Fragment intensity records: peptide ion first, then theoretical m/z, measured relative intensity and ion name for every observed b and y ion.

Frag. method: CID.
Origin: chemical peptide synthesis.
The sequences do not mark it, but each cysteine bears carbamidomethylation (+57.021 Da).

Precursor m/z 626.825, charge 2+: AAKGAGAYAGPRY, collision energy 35
271.176 / 50 b3
328.198 / 40 b4
381.201 / 20 b9^2+
399.235 / 140 b5
409.711 / 40 b10^2+
435.235 / 30 y3
456.257 / 80 b6
492.257 / 210 y4
527.294 / 140 b7
536.288 / 140 b12^2+
555.788 / 1000 y11^2+
563.294 / 220 y5
591.307 / 180 y12^2+
690.357 / 50 b8
726.357 / 170 y6
761.394 / 50 b9
797.394 / 100 y7
818.416 / 30 b10
854.416 / 470 y8
925.453 / 140 y9
982.474 / 620 y10

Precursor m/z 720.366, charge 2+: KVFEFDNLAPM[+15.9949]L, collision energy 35
375.239 / 30 b3
376.190 / 20 y3
383.692 / 30 b6^2+
440.714 / 10 b7^2+
447.227 / 710 y4
497.256 / 10 b8^2+
504.282 / 70 b4
560.311 / 80 y5
581.301 / 20 b10^2+
651.350 / 180 b5
654.818 / 50 b11^2+
674.354 / 70 y6
766.377 / 80 b6
789.381 / 90 y7
880.420 / 70 b7
936.450 / 90 y8
993.504 / 1000 b8
1065.492 / 50 y9
1212.561 / 40 y10

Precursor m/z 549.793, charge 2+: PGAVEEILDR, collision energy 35
155.081 / 20 b2
175.119 / 90 y1
226.119 / 330 b3
290.146 / 100 y2
325.187 / 190 b4
403.230 / 220 y3
437.237 / 20 y7^2+
454.230 / 160 b5
501.267 / 10 y9^2+
516.314 / 290 y4
583.272 / 100 b6
645.357 / 490 y5
696.356 / 100 b7
774.399 / 1000 y6
809.440 / 60 b8
873.468 / 360 y7
924.467 / 160 b9
944.505 / 250 y8
1001.526 / 350 y9

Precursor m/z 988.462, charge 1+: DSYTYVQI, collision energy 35
359.229 / 30 y3
467.177 / 20 b4
522.292 / 30 y4
623.340 / 50 y5
630.241 / 150 b5
729.309 / 1000 b6
786.403 / 60 y6
857.368 / 420 b7
873.435 / 20 y7

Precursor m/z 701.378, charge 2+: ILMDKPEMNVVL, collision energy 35
227.175 / 60 b2
231.170 / 90 y2
358.216 / 40 b3
444.282 / 20 y4
473.243 / 50 b4
522.773 / 10 y9^2+
536.762 / 100 b9^2+
586.296 / 1000 b10^2+
588.294 / 90 y10^2+
601.338 / 180 b5
635.830 / 870 b11^2+
644.836 / 30 y11^2+
801.417 / 60 y7
827.433 / 30 b7
929.512 / 20 y8
958.474 / 50 b8
1044.539 / 60 y9
1072.517 / 50 b9
1171.585 / 410 b10
1175.580 / 110 y10
1270.653 / 30 b11

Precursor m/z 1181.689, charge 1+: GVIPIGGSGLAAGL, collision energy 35
645.357 / 30 y8
681.393 / 20 b8
702.378 / 110 y9
738.414 / 40 b9
815.462 / 20 y10
851.499 / 150 b10
912.515 / 1000 y11
922.536 / 270 b11
993.573 / 560 b12
1025.599 / 140 y12
1050.594 / 260 b13

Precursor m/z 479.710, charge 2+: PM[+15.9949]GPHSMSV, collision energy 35
205.118 / 380 y2
245.095 / 150 b2
268.618 / 90 b5^2+
280.628 / 20 y5^2+
302.117 / 40 b3
312.134 / 480 b6^2+
336.159 / 140 y3
357.666 / 30 y7^2+
377.654 / 360 b7^2+
399.170 / 40 b4
421.170 / 1000 b8^2+
423.191 / 170 y4
431.183 / 100 y8^2+
536.229 / 610 b5
560.250 / 50 y5
623.261 / 170 b6
657.302 / 40 y6
714.324 / 250 y7
754.301 / 310 b7
841.333 / 80 b8
861.359 / 40 y8

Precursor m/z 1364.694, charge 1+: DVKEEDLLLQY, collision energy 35
472.240 / 30 b4
536.308 / 20 y4
601.283 / 100 b5
649.392 / 20 y5
716.310 / 210 b6
764.419 / 20 y6
829.394 / 190 b7
893.461 / 10 y7
942.478 / 480 b8
1022.504 / 10 y8
1055.562 / 870 b9
1150.599 / 110 y9
1183.620 / 1000 b10
1249.667 / 220 y10

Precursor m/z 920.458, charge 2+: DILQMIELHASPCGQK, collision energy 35
332.193 / 31 y3
342.202 / 62 b3
470.261 / 125 b4
492.223 / 94 y4
547.289 / 62 b9^2+
589.276 / 594 y5
601.301 / 219 b5
620.311 / 31 y11^2+
674.850 / 94 b12^2+
676.308 / 719 y6
685.831 / 125 y12^2+
714.385 / 94 b6
747.345 / 469 y7
749.861 / 344 y13^2+
754.865 / 62 b13^2+
783.376 / 94 b14^2+
806.403 / 625 y14^2+
843.428 / 500 b7
847.405 / 125 b15^2+
862.945 / 344 y15^2+
884.404 / 1000 y8
956.512 / 156 b8
997.488 / 406 y9
1093.571 / 375 b9
1126.531 / 781 y10
1164.608 / 500 b10
1239.615 / 625 y11
1251.640 / 438 b11
1348.693 / 31 b12
1370.656 / 375 y12
1498.714 / 125 y13
1508.724 / 62 b13
1693.804 / 125 b15

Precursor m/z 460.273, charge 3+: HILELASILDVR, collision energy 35
251.150 / 33 b2
274.187 / 222 y2
303.684 / 11 b5^2+
308.195 / 89 y5^2+
339.203 / 122 b6^2+
351.711 / 211 y6^2+
382.719 / 111 b7^2+
387.229 / 44 y7^2+
389.214 / 400 y3
439.261 / 444 b8^2+
493.277 / 33 b4
495.803 / 333 b9^2+
502.298 / 1000 y4
553.316 / 33 b10^2+
602.850 / 33 b11^2+
606.361 / 122 b5
615.382 / 78 y5
677.398 / 178 b6
702.414 / 122 y6
764.430 / 133 b7
877.514 / 56 b8

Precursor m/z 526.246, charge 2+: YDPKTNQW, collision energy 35
205.097 / 130 y1
279.098 / 540 b2
333.156 / 20 y2
387.201 / 700 y6^2+
424.201 / 40 b7^2+
444.714 / 20 y7^2+
447.199 / 20 y3
504.245 / 40 b4
548.246 / 20 y4
676.341 / 20 y5
719.336 / 20 b6
773.394 / 1000 y6
847.394 / 210 b7
888.421 / 20 y7

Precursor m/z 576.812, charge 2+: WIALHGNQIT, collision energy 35
233.150 / 40 y2
300.171 / 70 b2
371.208 / 30 b3
460.741 / 340 b8^2+
484.292 / 20 b4
517.283 / 1000 b9^2+
532.273 / 20 y5
621.351 / 50 b5
669.331 / 50 y6
782.416 / 30 y7
792.415 / 30 b7
853.453 / 270 y8
920.474 / 300 b8
1033.558 / 50 b9